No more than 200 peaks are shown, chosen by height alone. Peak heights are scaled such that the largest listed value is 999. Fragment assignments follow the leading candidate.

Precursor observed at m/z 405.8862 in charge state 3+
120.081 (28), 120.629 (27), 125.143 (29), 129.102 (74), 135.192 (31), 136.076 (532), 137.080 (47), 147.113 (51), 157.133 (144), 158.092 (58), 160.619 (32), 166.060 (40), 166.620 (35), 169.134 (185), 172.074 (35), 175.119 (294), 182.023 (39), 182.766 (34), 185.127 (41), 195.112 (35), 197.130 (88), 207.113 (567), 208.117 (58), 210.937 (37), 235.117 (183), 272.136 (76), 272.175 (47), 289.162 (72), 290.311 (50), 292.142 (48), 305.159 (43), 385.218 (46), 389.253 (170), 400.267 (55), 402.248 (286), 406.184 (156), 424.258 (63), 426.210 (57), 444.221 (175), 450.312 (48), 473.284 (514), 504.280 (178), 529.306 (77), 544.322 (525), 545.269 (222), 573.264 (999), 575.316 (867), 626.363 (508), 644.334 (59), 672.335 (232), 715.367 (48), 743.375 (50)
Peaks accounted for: 157.133: internal-AL-CO | 158.092: y(1)-NH3 | 175.119: y(1) | 185.127: internal-AL | 272.136: y(2)-NH3 | 289.162: y(2) | 385.218: y(3)-NH3 | 402.248: y(3) | 426.210: b(4)-H2O | 444.221: b(4) | 473.284: y(4) | 544.322: y(5) | 545.269: a(5) | 573.264: b(5) | 626.363: y(6)-NH3 | 644.334: a(6) | 672.335: b(6) | 743.375: b(7)
What it could be:
1. RAESEVAALNR: 99%
PTMs: none; Calculated mass: 1214.6367 Da; Share of listed intensity explained: 52%; Order taken from the database: R1-S4

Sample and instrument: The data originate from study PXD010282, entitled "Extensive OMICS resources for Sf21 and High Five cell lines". The study's record names Spodoptera frugiperda and Trichoplusia ni. Proteolytic enzyme: trypsin. Multiply charged fragments may be listed at their singly charged m/z, since the data were charge-deconvoluted.